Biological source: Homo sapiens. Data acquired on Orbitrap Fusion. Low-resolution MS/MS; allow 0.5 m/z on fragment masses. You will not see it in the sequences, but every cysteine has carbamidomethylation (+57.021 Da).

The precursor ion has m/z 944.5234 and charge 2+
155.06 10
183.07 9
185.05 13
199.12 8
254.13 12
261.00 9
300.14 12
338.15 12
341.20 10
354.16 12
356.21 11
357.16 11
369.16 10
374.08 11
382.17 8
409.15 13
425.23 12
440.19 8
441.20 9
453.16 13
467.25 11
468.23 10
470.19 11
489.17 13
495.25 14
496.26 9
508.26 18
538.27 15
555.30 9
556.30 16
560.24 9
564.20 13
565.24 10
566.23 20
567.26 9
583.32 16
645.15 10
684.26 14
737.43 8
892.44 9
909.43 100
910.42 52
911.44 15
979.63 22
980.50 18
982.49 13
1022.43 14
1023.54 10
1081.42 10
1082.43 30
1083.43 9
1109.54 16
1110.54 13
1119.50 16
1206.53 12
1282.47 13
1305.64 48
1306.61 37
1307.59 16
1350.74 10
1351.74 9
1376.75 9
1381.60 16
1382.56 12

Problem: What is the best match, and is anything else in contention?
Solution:
1. LGLGGNAPVSIPQQSQSVK[Label:13C(6)15N(2)]	99%

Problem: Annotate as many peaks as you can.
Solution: y8 909.43, y8 iso1 910.42, y12 1305.64, y12 iso1 1306.61, b11 979.63, b7-NH3 566.23, y5 556.30, y10 1109.54, b7 583.32, y5-H2O 538.27, y9 1022.43, y6 684.26, b6-NH3 495.25, y10 iso1 1110.54, y2 254.13, y3 or b4 341.20, y1 155.06, y9 iso1 1023.54, y13 1376.75, a7 or y10²⁺ 555.30, y8-NH3 892.44, b7-NH3 iso1 567.26

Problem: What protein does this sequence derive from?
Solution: Activity-dependent neuroprotector homeobox protein (ADNP, Q9H2P0), residues 349 to 367.

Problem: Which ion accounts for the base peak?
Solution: The peak at m/z 909.43 belongs to y8, i.e. the last 8 residues (PQQSQSVK), charge 1+.

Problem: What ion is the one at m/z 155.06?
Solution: mz=155.06; ion=y1; description=the last residue (K), charge 1+